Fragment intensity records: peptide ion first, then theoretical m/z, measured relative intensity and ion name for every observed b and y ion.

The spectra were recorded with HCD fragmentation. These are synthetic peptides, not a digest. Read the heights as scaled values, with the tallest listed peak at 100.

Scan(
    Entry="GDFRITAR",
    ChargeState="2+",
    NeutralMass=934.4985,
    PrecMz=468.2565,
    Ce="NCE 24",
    mz=np.array([173.056, 175.119, 246.156, 308.698, 320.124, 345.682, 347.204, 381.201, 382.232, 439.746, 460.288, 476.225, 589.309, 690.357, 761.394]),
    intensity=np.array([1, 2, 1, 1, 1, 1, 1, 1, 100, 1, 1, 1, 1, 1, 1]),
    annotation=["b2+", "y1+", "y2+", "y5++", "b3+", "b6++", "y3+", "b7++", "y6++", "y7++", "y4+", "b4+", "b5+", "b6+", "b7+"]
)

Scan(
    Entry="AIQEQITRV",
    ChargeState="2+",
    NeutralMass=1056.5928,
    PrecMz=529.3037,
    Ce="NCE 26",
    mz=np.array([118.086, 185.128, 274.187, 308.692, 313.187, 375.235, 437.243, 442.230, 470.764, 488.319, 493.785, 570.288, 616.378, 683.372, 745.420, 784.420, 873.479, 940.521]),
    intensity=np.array([1, 39, 17, 2, 27, 40, 58, 9, 11, 34, 9, 8, 40, 5, 79, 3, 100, 2]),
    annotation=["y1+", "b2+", "y2+", "y5++", "b3+", "y3+", "y7++", "b4+", "b8++", "y4+", "y8++", "b5+", "y5+", "b6+", "y6+", "b7+", "y7+", "b8+"]
)

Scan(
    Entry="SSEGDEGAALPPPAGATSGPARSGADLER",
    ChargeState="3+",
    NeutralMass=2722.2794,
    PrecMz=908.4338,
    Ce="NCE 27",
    mz=np.array([175.119, 417.246, 476.162, 603.310, 605.205, 722.861, 733.263, 804.301, 806.906, 855.432, 903.958, 917.385, 960.500, 996.019, 1031.537, 1060.048, 1124.569]),
    intensity=np.array([1, 3, 1, 1, 1, 1, 2, 4, 2, 6, 100, 6, 14, 12, 4, 5, 1]),
    annotation=["y1+", "y3+", "b5+", "y5+", "b6+", "y15++", "b8+", "b9+", "y17++", "y18++", "y19++", "b10+", "y20++", "y21++", "y22++", "y23++", "y24++"]
)

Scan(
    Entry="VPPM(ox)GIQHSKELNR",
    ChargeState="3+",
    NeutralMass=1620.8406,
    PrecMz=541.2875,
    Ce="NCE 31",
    mz=np.array([175.119, 197.128, 289.162, 373.711, 402.246, 442.241, 498.238, 506.270, 531.289, 546.287, 591.323, 659.383, 664.841, 713.367, 746.416, 761.893, 883.474, 1011.533, 1181.639]),
    intensity=np.array([12, 16, 1, 2, 3, 1, 3, 2, 5, 3, 7, 4, 5, 100, 7, 8, 3, 3, 2]),
    annotation=["y1+", "b2+", "y2+", "y6++", "y3+", "y7++", "b5+", "y8++", "y4+", "b10++", "y10++", "y5+", "y11++", "y12++", "y6+", "y13++", "y7+", "y8+", "y10+"]
)

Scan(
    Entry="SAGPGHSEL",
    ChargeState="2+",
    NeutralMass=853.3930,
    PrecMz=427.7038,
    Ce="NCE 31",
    mz=np.array([132.102, 159.076, 216.098, 320.158, 348.669, 485.235, 507.231, 542.257, 639.310, 696.331, 723.306, 767.368]),
    intensity=np.array([26, 100, 16, 38, 25, 20, 12, 19, 39, 79, 6, 7]),
    annotation=["y1+", "b2+", "b3+", "y6++", "y7++", "y4+", "b6+", "y5+", "y6+", "y7+", "b8+", "y8+"]
)

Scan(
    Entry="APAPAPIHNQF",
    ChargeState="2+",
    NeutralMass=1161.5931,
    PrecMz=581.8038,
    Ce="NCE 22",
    mz=np.array([166.086, 169.097, 240.134, 294.145, 337.187, 378.195, 408.224, 413.714, 435.235, 462.240, 497.759, 499.264, 545.247, 546.285, 618.361, 658.331, 755.383, 826.421, 869.463, 923.473, 994.510, 997.521, 1091.563]),
    intensity=np.array([2, 45, 61, 3, 5, 1, 11, 1, 2, 79, 35, 34, 10, 43, 5, 1, 36, 9, 5, 100, 37, 2, 2]),
    annotation=["y1+", "b2+", "b3+", "y2+", "b4+", "y6++", "b5+", "y7++", "b9++", "y8++", "y9++", "b10++", "y4+", "y10++", "b7+", "y5+", "y6+", "y7+", "b9+", "y8+", "y9+", "b10+", "y10+"]
)

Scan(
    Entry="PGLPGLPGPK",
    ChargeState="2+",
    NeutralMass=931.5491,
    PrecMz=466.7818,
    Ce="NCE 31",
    mz=np.array([147.113, 155.081, 244.166, 268.166, 301.187, 333.203, 365.218, 389.745, 398.240, 422.240, 511.324, 535.324, 568.345, 665.398, 689.398, 778.482, 835.504]),
    intensity=np.array([8, 69, 4, 35, 2, 14, 2, 3, 32, 3, 2, 2, 7, 100, 2, 6, 18]),
    annotation=["y1+", "b2+", "y2+", "b3+", "y3+", "y7++", "b4+", "y8++", "y4+", "b5+", "y5+", "b6+", "y6+", "y7+", "b8+", "y8+", "y9+"]
)

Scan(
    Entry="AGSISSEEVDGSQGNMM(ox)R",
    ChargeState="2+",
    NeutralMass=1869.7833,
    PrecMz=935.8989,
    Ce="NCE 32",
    mz=np.array([175.119, 216.098, 322.154, 624.259, 752.318, 761.331, 896.371, 1011.398, 1110.467, 1239.509, 1304.560, 1368.552, 1455.584, 1542.616]),
    intensity=np.array([34, 63, 19, 55, 30, 26, 78, 100, 56, 54, 32, 22, 25, 61]),
    annotation=["y1+", "b3+", "y2+", "y5+", "y6+", "b8+", "y8+", "y9+", "y10+", "y11+", "b14+", "y12+", "y13+", "y14+"]
)

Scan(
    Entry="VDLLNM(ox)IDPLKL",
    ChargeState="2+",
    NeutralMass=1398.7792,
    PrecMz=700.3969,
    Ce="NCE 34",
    mz=np.array([132.102, 215.103, 260.197, 328.187, 373.281, 441.271, 470.334, 480.265, 536.807, 555.314, 585.361, 698.445, 702.349, 815.433, 845.480, 930.460, 959.523, 1027.513, 1072.607, 1140.597, 1185.691, 1300.718]),
    intensity=np.array([3, 58, 78, 81, 7, 5, 100, 3, 2, 3, 18, 9, 6, 1, 9, 3, 33, 1, 15, 1, 5, 7]),
    annotation=["y1+", "b2+", "y2+", "b3+", "y3+", "b4+", "y4+", "y8++", "y9++", "b5+", "y5+", "y6+", "b6+", "b7+", "y7+", "b8+", "y8+", "b9+", "y9+", "b10+", "y10+", "y11+"]
)

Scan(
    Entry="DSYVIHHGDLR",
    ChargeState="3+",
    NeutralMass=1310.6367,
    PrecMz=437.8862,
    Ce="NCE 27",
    mz=np.array([175.119, 203.066, 288.203, 299.159, 366.130, 367.688, 424.230, 426.704, 455.214, 460.251, 465.198, 473.764, 512.728, 555.296, 578.282, 597.310, 598.812, 734.369, 847.453, 909.421]),
    intensity=np.array([4, 23, 63, 12, 7, 52, 63, 1, 1, 14, 2, 97, 2, 100, 1, 29, 12, 10, 4, 1]),
    annotation=["y1+", "b2+", "y2+", "y5++", "b3+", "y6++", "y7++", "b7++", "b8++", "y4+", "b4+", "y8++", "b9++", "y9++", "b5+", "y5+", "y10++", "y6+", "y7+", "b8+"]
)

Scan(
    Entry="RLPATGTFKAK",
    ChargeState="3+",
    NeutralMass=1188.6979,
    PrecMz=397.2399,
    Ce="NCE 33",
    mz=np.array([147.113, 184.126, 218.150, 247.160, 270.192, 297.684, 326.195, 346.245, 438.282, 493.313, 522.303, 539.330, 594.361, 596.352, 651.382, 697.399, 752.430, 844.468]),
    intensity=np.array([34, 3, 18, 7, 100, 4, 2, 16, 68, 20, 2, 5, 10, 12, 20, 2, 7, 2]),
    annotation=["y1+", "b3++", "y2+", "y4++", "b2+", "y5++", "y6++", "y3+", "b4+", "y4+", "b10++", "b5+", "y5+", "b6+", "y6+", "b7+", "y7+", "b8+"]
)

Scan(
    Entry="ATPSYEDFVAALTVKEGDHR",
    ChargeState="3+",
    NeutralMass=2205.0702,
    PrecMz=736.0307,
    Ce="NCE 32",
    mz=np.array([173.092, 175.119, 312.178, 371.186, 471.244, 484.226, 598.823, 613.269, 648.357, 721.891, 741.364, 779.405, 840.432, 843.926, 925.458, 941.480, 968.974, 1017.500, 1054.564, 1125.601, 1196.638, 1295.707]),
    intensity=np.array([14, 21, 100, 9, 6, 11, 12, 13, 6, 8, 23, 14, 17, 16, 30, 24, 30, 19, 13, 18, 21, 6]),
    annotation=["b2+", "y1+", "y2+", "y6++", "y8++", "y4+", "y11++", "y5+", "y12++", "y13++", "y6+", "y14++", "y7+", "y15++", "y16++", "y8+", "y17++", "y18++", "y9+", "y10+", "y11+", "y12+"]
)

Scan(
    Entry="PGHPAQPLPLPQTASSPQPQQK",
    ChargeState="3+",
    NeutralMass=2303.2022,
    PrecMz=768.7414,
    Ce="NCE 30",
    mz=np.array([147.113, 155.081, 275.171, 292.140, 294.648, 343.174, 363.201, 399.716, 448.243, 460.230, 500.283, 504.785, 588.289, 617.341, 628.341, 648.831, 667.864, 685.342, 725.394, 798.426, 812.426, 895.478, 899.458, 970.495, 1008.562, 1071.543, 1199.601, 1296.654, 1506.791]),
    intensity=np.array([18, 3, 13, 23, 18, 40, 9, 37, 33, 11, 98, 13, 79, 4, 4, 66, 5, 14, 68, 77, 30, 8, 54, 38, 100, 49, 7, 42, 7]),
    annotation=["y1+", "b2+", "y2+", "b3+", "b6++", "b7++", "y6++", "b8++", "b9++", "b5+", "y4+", "b10++", "b6+", "b12++", "y5+", "y12++", "b13++", "b7+", "y6+", "b8+", "y7+", "b9+", "y8+", "y9+", "b10+", "y10+", "y11+", "y12+", "y14+"]
)